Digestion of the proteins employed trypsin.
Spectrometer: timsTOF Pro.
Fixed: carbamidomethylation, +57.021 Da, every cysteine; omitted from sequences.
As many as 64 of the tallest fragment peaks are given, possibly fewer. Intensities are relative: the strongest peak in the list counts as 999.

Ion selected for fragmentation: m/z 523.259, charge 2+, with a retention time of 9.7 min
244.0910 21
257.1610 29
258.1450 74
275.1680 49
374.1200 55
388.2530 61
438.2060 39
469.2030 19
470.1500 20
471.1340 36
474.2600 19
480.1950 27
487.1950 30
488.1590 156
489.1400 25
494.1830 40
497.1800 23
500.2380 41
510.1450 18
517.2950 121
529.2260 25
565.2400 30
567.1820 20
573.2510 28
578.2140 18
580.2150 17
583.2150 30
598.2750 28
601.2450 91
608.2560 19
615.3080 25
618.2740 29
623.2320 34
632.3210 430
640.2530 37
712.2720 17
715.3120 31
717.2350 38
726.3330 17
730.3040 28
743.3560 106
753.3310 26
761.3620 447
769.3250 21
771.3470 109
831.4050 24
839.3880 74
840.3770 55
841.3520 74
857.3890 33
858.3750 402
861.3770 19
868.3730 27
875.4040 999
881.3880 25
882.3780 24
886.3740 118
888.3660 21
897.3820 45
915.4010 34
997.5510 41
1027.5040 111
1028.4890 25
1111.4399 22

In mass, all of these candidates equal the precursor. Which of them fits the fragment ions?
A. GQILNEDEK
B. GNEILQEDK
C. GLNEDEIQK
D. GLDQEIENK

C, sequence GLNEDEIQK.

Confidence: confident, 99%
Interpreted peaks: {"y7": 875.4040, "y6": 761.3620, "y5": 632.3210, "y7-NH3": 858.3750, "int NEDE": 488.1590, "y4": 517.2950, "b7": 771.3470, "y6-H2O": 743.3560, "y2-NH3": 258.1450, "y3": 388.2530, "int EDE": 374.1200, "y2": 275.1680, "y7++": 438.2060, "b6-H2O": 640.2530, "y7-H2O": 857.3890, "a3": 257.1610, "b7-H2O": 753.3310, "b5": 529.2260, "b8-H2O": 881.3880, "b8-NH3": 882.3780, "int NE": 244.0910}